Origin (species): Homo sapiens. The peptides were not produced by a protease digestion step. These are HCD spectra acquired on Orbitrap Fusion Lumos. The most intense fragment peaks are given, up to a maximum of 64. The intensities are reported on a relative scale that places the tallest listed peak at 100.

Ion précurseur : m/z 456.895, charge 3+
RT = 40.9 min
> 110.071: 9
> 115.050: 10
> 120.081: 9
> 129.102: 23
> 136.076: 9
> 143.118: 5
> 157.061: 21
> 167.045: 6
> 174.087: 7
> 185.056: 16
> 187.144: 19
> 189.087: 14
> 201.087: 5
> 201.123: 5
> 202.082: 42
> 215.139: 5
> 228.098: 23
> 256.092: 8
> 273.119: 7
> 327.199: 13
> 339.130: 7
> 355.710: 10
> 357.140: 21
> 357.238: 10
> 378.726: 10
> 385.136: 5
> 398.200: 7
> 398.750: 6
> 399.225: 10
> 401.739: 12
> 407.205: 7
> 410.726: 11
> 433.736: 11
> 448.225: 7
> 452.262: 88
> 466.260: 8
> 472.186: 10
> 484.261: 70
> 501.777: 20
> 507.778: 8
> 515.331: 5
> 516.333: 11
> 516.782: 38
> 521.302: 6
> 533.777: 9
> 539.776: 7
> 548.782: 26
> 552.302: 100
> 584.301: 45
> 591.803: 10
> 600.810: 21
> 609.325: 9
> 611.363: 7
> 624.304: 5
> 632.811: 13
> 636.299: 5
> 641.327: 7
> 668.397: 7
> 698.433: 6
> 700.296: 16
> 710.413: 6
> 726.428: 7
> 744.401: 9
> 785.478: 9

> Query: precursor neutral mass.
The calculation (m/z − 1.00728) × 3 returns 1367.663 Da.

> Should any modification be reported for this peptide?
Yes, the peptide is modified: oxidation on M7.

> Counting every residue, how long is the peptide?
Number of residues: 11.

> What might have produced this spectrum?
{"SNAEFQM[+15.9949]LRRT": "99%"}

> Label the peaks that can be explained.
y6^2+ 410.73; y7^2+ 484.26; y8^2+ 548.78; y9^2+ 584.30; y10^2+ 641.33; b2 202.08; b3 273.12; y6-CH4SO^2+ 378.73; y7-CH4SO^2+ 452.26; y8-CH4SO^2+ 516.78; y8-H2O^2+ 539.78; y9-CH4SO^2+ 552.30; y10-CH4SO^2+ 609.33; y10-NH3^2+ 632.81; b2-NH3 185.06; b3-NH3 256.09; b4-NH3 385.14; a2 174.09; imm. F 120.08

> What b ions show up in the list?
b2 and b3.

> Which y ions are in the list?
y6, y7, y8, y9 and y10.

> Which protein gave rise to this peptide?
Carbamoyl-phosphate synthase [ammonia], mitochondrial (CPS1, P31327), residues 673 to 683.